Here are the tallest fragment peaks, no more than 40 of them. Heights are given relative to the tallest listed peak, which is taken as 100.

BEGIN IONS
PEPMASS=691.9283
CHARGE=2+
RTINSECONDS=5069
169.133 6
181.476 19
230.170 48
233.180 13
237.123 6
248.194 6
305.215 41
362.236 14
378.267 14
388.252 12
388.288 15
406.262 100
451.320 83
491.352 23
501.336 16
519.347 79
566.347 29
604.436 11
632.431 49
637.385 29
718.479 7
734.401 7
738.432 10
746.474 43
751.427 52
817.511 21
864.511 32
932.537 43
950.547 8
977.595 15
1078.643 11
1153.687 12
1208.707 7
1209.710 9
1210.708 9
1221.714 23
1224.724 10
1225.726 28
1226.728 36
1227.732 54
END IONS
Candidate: (tmtpro)-TIINADK(tmtpro) [confident]
Modified residues: a TMTpro tag on the N-terminus and a TMTpro tag on K7 | Calculated monoisotopic mass: 1381.8426 Da | Error: -0.4 ppm | Intensity explained: 66% | Bond coverage: 6 of 6 | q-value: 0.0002
Ions assigned:
451.320 → y1
566.347 → y2
637.385 → y3
751.427 → y4
864.511 → y5
977.595 → y6
406.262 → b1
519.347 → b2
632.431 → b3
746.474 → b4
817.511 → b5
932.537 → b6
734.401 → y4-NH3
501.336 → b2-H2O
378.267 → a1
491.352 → a2
604.436 → a3
718.479 → a4
305.215 → tag ion

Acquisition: Species in the dataset: Homo sapiens and Mus musculus. Sample conditions: run type: fraction series; material: hippocampus; tmt channels: wild type and Crbn knockout mice (4 each); fraction: 10. Peptides were generated by digestion with trypsin. Instrument: Orbitrap Eclipse, HCD.